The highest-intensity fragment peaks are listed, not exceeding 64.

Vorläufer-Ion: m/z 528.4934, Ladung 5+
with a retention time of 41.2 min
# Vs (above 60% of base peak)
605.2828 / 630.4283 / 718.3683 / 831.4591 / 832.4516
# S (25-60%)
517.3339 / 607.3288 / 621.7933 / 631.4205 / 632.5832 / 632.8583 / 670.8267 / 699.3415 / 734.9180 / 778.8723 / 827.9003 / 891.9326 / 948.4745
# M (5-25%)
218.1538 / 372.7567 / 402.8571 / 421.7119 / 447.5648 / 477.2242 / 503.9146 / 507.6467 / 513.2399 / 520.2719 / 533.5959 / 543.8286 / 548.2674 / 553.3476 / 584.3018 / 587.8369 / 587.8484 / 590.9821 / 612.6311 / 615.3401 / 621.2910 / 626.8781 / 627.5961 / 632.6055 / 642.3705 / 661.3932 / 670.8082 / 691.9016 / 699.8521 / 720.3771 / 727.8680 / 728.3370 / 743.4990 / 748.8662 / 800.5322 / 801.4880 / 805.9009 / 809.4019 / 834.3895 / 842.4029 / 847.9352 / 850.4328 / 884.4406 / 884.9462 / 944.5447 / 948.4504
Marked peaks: 517.33 [y4]; 630.43 [y5 +L]; 743.50 [y6 +L]; 800.53 [y7 +G]; 543.83 [y11^2]; 520.27 [y15^3]; 553.35 [b5]; 884.44 [b16^2]; 948.47 [b18^2 +AG]; 831.46 [b23^3]; 642.37 [y13-NH3^2]; 718.37 [b12-H2O^2]; 884.95 [b16^2 iso1]
Sequence: IVSRPEELREEDVGTGAGLLEIKK
Conf.: 0.90
Runners-up: none found
PTMs: none
Chemical formula: C114H196N32O39
Calculated mass: 2637.4337 Da
Precursor error: -1.2 ppm
Explained intensity: 27%
Bond coverage: 9 of 23
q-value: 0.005
Protein match: T-complex protein 1 subunit gamma (CCT3, Q3T0K2)
Position in protein: 331-354
Taxon: Bos taurus

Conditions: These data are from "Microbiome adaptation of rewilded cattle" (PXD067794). Sample source (organism): Bos taurus. Sample conditions: material: feces; setting: rewilded free-ranging herd, forest and coastal foraging; extract: microbial cell protein, in-gel tryptic digest. The proteins were cleaved with trypsin. Recorded on timsTOF Pro.